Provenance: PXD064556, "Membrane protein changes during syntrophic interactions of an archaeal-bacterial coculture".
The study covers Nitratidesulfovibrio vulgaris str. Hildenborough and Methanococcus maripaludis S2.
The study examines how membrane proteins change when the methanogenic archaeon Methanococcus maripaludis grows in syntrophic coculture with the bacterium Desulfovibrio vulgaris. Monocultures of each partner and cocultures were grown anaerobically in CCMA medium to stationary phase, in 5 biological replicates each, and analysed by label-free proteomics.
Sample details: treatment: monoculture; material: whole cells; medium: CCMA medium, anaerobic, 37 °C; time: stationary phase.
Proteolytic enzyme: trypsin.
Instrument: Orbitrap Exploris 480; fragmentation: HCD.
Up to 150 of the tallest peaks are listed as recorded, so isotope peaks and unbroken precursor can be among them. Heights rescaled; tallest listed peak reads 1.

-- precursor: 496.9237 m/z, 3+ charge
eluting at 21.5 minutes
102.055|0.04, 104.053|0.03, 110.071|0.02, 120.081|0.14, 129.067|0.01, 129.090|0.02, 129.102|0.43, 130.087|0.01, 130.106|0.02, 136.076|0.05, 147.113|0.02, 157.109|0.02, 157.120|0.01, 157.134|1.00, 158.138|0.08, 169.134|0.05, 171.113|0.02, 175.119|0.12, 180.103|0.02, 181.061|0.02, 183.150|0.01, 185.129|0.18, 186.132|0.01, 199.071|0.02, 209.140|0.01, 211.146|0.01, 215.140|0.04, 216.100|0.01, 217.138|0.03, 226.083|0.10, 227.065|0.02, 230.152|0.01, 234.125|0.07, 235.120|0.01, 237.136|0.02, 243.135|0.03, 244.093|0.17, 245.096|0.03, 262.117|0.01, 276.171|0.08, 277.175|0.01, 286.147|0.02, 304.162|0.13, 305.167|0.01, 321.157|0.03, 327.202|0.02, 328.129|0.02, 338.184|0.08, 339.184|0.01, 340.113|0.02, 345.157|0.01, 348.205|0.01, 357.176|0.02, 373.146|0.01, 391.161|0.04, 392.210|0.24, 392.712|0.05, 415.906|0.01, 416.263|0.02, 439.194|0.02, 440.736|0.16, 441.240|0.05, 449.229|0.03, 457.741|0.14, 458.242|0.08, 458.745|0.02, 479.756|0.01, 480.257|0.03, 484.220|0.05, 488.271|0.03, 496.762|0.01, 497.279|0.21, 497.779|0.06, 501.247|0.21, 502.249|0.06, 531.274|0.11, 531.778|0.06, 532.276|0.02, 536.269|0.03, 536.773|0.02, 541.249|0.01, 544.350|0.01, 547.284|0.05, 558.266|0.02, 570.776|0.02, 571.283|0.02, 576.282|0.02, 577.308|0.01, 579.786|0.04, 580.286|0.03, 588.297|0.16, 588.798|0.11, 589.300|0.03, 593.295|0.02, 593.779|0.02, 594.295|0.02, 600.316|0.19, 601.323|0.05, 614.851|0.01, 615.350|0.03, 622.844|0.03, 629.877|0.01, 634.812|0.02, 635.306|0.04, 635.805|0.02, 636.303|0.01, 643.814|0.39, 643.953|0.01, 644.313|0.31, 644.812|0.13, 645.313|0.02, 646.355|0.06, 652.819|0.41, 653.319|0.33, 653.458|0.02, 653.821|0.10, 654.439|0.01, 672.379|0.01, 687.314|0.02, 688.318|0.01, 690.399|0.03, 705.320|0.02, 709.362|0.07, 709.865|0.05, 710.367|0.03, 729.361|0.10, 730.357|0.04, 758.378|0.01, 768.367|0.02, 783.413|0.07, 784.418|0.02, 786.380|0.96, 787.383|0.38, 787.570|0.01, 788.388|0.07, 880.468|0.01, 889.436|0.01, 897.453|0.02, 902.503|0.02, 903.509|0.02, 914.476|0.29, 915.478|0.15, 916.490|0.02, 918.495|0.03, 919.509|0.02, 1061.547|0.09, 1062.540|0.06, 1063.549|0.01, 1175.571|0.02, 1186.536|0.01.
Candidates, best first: {"AIENFKGEVYYR": 0.99}
Modified residues: none
Molecular formula: C69H101N17O20
Calculated monoisotopic mass: 1487.7409 Da
Precursor error: +5.6 ppm
Bond coverage: 11 of 11
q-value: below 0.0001
Protein: Phosphoribosylamine--glycine ligase (purD, Q6M079)
Location: 412-423
Species: Methanococcus maripaludis
Neutral mass: 1487.749 Da
Residues whose order the peaks leave open: none
Peak identities: y1 = 175.119; y2 = 338.184; y3 = 501.247; y4 = 600.316; y5 = 729.361; y6 = 786.380; y7 = 914.476; y7++ = 457.741; y8 = 1061.547; y8++ = 531.274; y9++ = 588.297; y10++ = 652.819; y11++ = 709.362; b2 = 185.129; b8 = 889.436; y1-H2O = 157.109; y2-NH3 = 321.157; y3-NH3 = 484.220; y6-H2O = 768.367; y7-NH3 = 897.453; y7-NH3++ = 449.229; y9-NH3++ = 579.786; y10-H2O++ = 643.814; a2 = 157.134; internal-IE-CO = 215.140; internal-EN-CO = 216.100; internal-EN-H2O = 226.083; internal-NF-CO = 234.125; internal-IE = 243.135; internal-EN = 244.093; internal-NF = 262.117; internal-FK = 276.171; internal-IEN = 357.176; internal-ENF = 391.161; immonium E = 102.055; immonium F = 120.081; immonium Y = 136.076; a2 isotope = 158.138; b2 isotope = 186.132; internal-EN isotope = 245.096; internal-FK isotope = 277.175; y2 isotope = 339.184; y7++ isotope = 458.242; y7++ 2nd isotope = 458.745; y3 isotope = 502.249; y8++ isotope = 531.778; y8++ 2nd isotope = 532.276; y9-NH3++ isotope = 580.286; y9++ isotope = 588.798; y9++ 2nd isotope = 589.300; y4 isotope = 601.323; y10-H2O++ isotope = 644.313; y10-H2O++ 2nd isotope = 644.812; y10-H2O++ 3rd isotope = 645.313; y10++ isotope = 653.319; y10++ 2nd isotope = 653.821; y11++ isotope = 709.865; y11++ 2nd isotope = 710.367; y6 isotope = 787.383; y6 2nd isotope = 788.388; y7 isotope = 915.478